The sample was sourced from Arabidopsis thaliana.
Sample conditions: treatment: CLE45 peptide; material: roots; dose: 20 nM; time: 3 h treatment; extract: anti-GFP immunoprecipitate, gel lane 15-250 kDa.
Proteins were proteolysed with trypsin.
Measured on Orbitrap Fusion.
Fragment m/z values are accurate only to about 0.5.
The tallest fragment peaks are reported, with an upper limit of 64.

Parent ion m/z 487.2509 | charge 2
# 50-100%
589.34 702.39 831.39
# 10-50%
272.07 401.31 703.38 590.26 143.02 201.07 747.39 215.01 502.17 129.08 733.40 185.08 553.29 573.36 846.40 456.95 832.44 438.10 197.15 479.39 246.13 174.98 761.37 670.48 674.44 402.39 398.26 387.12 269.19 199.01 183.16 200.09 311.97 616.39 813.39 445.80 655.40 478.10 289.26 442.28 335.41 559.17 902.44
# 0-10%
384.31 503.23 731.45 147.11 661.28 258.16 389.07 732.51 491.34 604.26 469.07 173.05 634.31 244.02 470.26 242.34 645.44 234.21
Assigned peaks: 143.02 b2 | 174.98 y1 | 244.02 a3 | 272.07 b3 | 401.31 y3 | 478.10 prec-H2O^2 | 502.17 y4 | 503.23 y4 13C | 573.36 b6 | 589.34 y5 | 590.26 y5 13C | 670.48 b7 | 702.39 y6 | 703.38 y6 13C | 831.39 y7 | 832.44 y7 13C | 902.44 y8
Peptide call: AAEISTPER
Confidence: almost certain
Modified residues: none | Chemical formula: C40H68N12O16 | Observed mass: 972.487 Da